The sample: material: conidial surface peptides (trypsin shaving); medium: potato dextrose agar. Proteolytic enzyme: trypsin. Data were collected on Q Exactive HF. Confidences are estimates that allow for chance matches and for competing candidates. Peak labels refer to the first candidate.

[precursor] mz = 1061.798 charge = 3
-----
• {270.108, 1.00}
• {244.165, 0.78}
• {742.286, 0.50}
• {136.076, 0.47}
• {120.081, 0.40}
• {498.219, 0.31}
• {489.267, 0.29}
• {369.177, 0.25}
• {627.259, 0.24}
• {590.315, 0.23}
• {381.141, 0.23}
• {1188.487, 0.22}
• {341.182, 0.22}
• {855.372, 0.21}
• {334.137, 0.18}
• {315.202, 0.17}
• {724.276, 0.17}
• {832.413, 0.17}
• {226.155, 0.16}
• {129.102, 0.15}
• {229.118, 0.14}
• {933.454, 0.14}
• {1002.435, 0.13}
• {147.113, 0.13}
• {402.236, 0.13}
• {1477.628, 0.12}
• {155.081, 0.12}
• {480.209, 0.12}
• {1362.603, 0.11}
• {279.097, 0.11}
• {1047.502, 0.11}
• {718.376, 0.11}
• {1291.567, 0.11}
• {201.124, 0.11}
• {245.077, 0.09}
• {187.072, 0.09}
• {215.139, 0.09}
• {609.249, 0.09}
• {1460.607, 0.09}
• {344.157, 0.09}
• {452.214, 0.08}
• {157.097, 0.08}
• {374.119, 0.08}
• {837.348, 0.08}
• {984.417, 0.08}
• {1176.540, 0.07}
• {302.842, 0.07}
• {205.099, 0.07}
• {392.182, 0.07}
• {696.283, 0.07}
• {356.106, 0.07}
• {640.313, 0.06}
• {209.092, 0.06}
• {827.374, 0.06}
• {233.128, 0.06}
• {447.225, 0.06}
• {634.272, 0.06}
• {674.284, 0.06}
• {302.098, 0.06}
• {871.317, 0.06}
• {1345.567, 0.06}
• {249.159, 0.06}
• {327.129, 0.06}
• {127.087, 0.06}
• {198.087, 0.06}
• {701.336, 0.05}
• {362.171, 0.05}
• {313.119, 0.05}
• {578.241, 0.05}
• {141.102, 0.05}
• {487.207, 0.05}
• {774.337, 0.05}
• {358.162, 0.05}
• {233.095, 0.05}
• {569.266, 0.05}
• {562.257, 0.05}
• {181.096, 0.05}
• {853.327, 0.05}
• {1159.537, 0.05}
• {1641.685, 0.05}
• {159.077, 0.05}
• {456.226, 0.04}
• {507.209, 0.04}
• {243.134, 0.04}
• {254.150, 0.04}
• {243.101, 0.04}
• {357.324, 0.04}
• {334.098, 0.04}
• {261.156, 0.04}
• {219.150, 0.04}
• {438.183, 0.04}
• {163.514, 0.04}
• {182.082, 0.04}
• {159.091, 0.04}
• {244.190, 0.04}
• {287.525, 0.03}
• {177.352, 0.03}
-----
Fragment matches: y(1) +K 147.113 | y(2) +P 244.165 | y(3) +A 315.202 | y(4) +S 402.236 | y(5) +S 489.267 | y(6) +T 590.315 | y(7) +Q 718.376 | y(8) +N 832.413 | y(9) +T 933.454 | y(10) +N 1047.502 | y(11) +E 1176.540 | y(12) +D 1291.567 | y(13) +A 1362.603 | y(14) +D 1477.628 | b(2) +(ac)-AE 243.101 | y(1)-H2O 129.102 | y(2)-H2O 226.155 | y(7)-NH3 701.336 | y(11)-NH3 1159.537 | y(13)-NH3 1345.567 | y(14)-NH3 1460.607 | int(PGD) 270.108 | int(DAD) 302.098 | int(FAD) 334.137 | int(TNQ) 344.157 | int(EED-H2O) 356.106 | int(VEE) 358.162 | int(PGDV) 369.177 | int(EED) 374.119 | int(DLY) 392.182 | int(DLFA) 447.225 | int(PGDVE) 498.219 | int(DLYD) 507.209 | int(PGDVEE) 627.259 | immonium F 120.081 | immonium Y 136.076
Best hit: (ac)-AEPGDVEEDLFADLYDADENTNQTSSAPK, very high
Chemical formula: C134H199N33O57
Calculated mass: 3182.3688 Da
Matched intensity: 57%
Order not fixed by the main ion series: A1-E2, P3-Y15